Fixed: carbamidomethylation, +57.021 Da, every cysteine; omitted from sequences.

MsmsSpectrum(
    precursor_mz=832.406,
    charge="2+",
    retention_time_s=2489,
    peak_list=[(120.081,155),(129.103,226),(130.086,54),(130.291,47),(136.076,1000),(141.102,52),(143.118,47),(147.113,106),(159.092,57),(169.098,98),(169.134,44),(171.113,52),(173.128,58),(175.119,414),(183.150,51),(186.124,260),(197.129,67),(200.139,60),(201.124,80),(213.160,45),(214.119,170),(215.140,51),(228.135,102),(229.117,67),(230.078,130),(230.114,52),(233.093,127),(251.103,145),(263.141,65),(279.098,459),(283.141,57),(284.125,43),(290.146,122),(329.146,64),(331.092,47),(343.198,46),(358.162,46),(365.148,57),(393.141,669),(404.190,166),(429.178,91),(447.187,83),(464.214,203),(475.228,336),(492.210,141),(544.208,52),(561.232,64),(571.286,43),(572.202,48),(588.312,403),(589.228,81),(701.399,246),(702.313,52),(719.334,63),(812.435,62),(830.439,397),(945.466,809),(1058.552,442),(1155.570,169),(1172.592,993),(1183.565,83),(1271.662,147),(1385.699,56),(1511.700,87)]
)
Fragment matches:
| m/z | ion |
|---|---|
| 175.119 | y(1) |
| 290.146 | y(2) |
| 404.190 | y(3) |
| 475.228 | y(4) |
| 588.312 | y(5) |
| 701.399 | y(6) |
| 830.439 | y(7) |
| 945.466 | y(8) |
| 1058.552 | y(9) |
| 1172.592 | y(10) |
| 1271.662 | y(11) |
| 1385.699 | y(12) |
| 279.098 | b(2) |
| 393.141 | b(3) |
| 492.210 | b(4) |
| 719.334 | b(6) |
| 571.286 | y(5)-NH3 |
| 812.435 | y(7)-H2O |
| 1155.570 | y(10)-NH3 |
| 589.228 | b(5)-NH3 |
| 702.313 | b(6)-NH3 |
| 251.103 | a(2) |
| 365.148 | a(3) |
| 464.214 | a(4) |
| 186.124 | int NV-CO |
| 200.139 | int NL-CO |
| 201.124 | int LD-CO |
| 214.119 | int NV |
| 228.135 | int NL |
| 229.117 | int LD |
| 230.078 | int DN |
| 329.146 | int DNV |
| 358.162 | int LDE |
| 136.076 | imm. Y |
Candidate: YDNVNLDEILANDR 0.80; YDNVNLDEIIANDR 0.20

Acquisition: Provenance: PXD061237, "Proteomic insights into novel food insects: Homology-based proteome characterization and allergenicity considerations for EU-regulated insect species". Sample details: material: dried whole insect powder. The protease used was trypsin. Spectra from Q Exactive HF.